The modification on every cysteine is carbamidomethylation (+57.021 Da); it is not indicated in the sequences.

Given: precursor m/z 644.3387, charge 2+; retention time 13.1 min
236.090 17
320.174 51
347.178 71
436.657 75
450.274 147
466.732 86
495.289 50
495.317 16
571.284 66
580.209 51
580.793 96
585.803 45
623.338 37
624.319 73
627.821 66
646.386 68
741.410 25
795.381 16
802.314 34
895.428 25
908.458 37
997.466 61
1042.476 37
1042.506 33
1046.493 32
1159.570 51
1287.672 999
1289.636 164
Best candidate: KINHETDGFVK
Match confidence: 99%
Modified residues: none
Elemental formula: C57H90N16O18
Backbone bonds with an ion: 8 of 10
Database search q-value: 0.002
Organism: Caulobacter vibrioides
Specificity: one end was not made by the enzyme
Residues the ladder does not order: E5-D7
Fragment ions: 450.274 y4, 466.732 y8^2, 571.284 b10^2, 795.381 y7, 895.428 b8, 1042.506 b9, 1046.493 y9, 1159.570 y10, 1287.672 precursor

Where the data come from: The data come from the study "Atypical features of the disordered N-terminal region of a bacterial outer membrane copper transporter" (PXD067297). Sample origin: Caulobacter vibrioides NA1000. Experimental condition: strain: NA1000; medium: PYE. Proteins were subjected to digestion with trypsin. Measured on timsTOF Pro.